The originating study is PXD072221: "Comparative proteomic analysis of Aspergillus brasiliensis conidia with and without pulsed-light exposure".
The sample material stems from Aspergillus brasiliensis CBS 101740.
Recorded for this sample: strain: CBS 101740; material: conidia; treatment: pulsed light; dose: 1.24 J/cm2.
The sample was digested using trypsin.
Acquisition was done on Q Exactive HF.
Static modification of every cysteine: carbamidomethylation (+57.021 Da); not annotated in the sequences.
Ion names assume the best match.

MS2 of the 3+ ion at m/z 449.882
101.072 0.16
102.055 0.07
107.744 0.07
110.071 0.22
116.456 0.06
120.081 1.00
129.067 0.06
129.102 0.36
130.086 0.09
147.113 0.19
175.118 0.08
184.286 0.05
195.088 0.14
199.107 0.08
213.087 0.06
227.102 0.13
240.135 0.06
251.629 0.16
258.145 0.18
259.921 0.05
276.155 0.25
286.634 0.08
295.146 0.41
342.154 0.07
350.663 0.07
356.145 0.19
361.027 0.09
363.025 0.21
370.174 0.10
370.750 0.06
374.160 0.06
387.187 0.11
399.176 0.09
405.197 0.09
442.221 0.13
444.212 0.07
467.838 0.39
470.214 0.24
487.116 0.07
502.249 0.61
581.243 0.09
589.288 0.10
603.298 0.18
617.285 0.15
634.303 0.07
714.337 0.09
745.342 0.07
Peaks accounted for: 147.11 = y1 +K, 276.16 = y2 +E, 405.20 = y3 +E, 502.25 = y4 +P, 251.63 = y4^2, 603.30 = y5 +T, 342.15 = b3 +FGH, 399.18 = b4 +G, 470.21 = b5 +A, 617.29 = b6 +F, 745.34 = b7 +Q, 129.10 = y1-18, 130.09 = y1-17, 258.15 = y2-18, 387.19 = y3-18, 714.34 = y6-17, 442.22 = a5, 589.29 = a6, 444.21 = parent-17^3, 129.07 = int GA, 195.09 = int GH, 199.11 = int TP, 227.10 = int PE, 356.15 = int PEE, 101.07 = imm. Q, 102.06 = imm. E, 110.07 = imm. H, 120.08 = imm. F
Sequence: FGHGAFQTPEEK
Estimated probability: 0.99
Modified residues: none
Elemental formula: C61H86N16O19
Bonds covered: 9 of 11
Protein match: Large ribosomal subunit protein uL3 (ASPBRDRAFT_192519, A0A1L9UXM0)
Location: 391-402
Precursor neutral mass: 1346.624 Da